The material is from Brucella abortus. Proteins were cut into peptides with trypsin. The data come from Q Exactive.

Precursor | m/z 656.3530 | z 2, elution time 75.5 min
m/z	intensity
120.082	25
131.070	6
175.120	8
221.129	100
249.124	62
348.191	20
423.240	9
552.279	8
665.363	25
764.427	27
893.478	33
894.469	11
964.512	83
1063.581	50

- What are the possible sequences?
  {"TFVAEVLETFR": "99%"}

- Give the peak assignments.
  120.082 immonium F; 175.120 y1; 221.129 a2; 249.124 b2; 348.191 b3; 423.240 y3; 552.279 y4; 665.363 y5; 764.427 y6; 893.478 y7; 964.512 y8; 1063.581 y9